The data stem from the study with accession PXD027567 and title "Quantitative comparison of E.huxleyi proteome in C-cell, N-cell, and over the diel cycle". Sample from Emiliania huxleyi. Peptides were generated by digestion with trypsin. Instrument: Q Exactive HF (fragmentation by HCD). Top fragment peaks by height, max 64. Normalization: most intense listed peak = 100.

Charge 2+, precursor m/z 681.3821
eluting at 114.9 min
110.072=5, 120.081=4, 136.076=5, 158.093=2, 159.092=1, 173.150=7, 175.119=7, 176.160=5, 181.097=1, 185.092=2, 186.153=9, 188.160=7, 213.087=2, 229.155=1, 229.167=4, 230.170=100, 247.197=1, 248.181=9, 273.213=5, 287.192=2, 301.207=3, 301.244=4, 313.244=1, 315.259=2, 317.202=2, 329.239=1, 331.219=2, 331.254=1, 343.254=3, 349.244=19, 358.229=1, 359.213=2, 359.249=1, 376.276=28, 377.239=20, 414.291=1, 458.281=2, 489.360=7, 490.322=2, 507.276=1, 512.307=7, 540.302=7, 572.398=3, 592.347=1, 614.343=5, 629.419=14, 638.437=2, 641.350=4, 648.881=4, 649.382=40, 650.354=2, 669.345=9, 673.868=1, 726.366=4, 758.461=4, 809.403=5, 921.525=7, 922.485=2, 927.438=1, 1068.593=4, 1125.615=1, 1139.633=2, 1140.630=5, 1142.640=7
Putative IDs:
  [TMT6plex]-FYEGM[Oxidation]LK[TMT6plex] 99%
Share of listed intensity explained: 68% | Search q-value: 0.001 | Observed mass: 1360.750 Da | Stretches of unproven order: none
Fragment assignments:
  120.081 Imm-F
  136.076 Imm-Y
  230.170 intact tag
  349.244 a1
  359.249 y1-NH3
  376.276 y1
  377.239 b1
  489.360 y2
  512.307 a2
  540.302 b2
  572.398 y3-CH4SO
  629.419 y4-CH4SO
  641.350 a3
  649.382 precursor-CH4SO(2+)
  669.345 b3
  726.366 b4
  758.461 y5-CH4SO
  809.403 b5-CH4SO
  921.525 y6-CH4SO
  922.485 b6-CH4SO